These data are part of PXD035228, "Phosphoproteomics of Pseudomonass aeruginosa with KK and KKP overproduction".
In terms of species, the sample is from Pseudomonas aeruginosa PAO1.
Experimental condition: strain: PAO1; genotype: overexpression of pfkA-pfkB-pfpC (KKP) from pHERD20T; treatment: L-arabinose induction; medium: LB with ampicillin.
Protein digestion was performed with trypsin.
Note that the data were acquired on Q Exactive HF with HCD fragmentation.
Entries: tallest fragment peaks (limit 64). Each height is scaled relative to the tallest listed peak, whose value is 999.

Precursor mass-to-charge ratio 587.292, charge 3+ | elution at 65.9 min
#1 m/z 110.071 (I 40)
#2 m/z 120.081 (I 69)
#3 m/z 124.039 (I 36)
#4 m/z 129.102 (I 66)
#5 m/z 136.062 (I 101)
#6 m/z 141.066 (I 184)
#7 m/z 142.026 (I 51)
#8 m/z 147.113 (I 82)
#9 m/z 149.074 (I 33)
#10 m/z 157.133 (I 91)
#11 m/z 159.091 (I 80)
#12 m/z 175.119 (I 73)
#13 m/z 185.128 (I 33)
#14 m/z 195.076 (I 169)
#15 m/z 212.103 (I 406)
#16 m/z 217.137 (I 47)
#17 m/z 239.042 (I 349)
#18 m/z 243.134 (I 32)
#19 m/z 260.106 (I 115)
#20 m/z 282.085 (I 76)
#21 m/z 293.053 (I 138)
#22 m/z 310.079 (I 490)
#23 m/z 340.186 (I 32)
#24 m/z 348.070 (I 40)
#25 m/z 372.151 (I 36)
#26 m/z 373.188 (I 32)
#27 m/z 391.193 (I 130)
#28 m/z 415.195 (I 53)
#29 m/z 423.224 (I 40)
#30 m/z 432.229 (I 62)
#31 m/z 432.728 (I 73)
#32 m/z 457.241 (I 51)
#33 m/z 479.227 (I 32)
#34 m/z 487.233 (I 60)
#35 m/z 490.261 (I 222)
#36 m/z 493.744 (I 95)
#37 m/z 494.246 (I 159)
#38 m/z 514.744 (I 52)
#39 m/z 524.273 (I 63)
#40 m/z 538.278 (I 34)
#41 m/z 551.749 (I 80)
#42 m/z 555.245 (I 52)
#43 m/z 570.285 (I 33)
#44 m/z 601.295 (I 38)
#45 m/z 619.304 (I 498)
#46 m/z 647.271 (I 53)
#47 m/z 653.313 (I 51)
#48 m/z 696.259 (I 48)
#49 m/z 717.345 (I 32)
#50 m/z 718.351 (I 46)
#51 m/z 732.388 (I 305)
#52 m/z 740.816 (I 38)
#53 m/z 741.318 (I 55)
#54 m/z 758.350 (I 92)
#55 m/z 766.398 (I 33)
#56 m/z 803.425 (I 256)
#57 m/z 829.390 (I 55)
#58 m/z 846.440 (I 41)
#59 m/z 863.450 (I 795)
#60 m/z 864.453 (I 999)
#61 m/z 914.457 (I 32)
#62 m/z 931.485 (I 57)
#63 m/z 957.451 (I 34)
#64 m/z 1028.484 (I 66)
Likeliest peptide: MQLNVN(+0.98)GAQAIEVSER (confidence 0.90)
Elemental formula: C72H122N22O27S
Explained intensity: 28%
Backbone bonds with an ion: 11 of 15
Taxon: Pseudomonas aeruginosa
Precursor neutral mass: 1758.854 Da
Stretches of unproven order: M1-Q2, V5-G7, S14-E15
Interpreted peaks:
  619.304 y5
  732.388 y6
  803.425 y7
  490.261 y4
  391.193 y3
  260.106 b2
  758.350 b7
  175.119 y1
  1028.484 b10
  487.233 b4
  931.485 y8
  829.390 b8
  741.318 b7-NH3
  457.241 y8-H2O 2+
  601.295 y5-H2O
  372.151 int N(+0.98)GAQ
  957.451 b9
  373.188 b3
  914.457 y8-NH3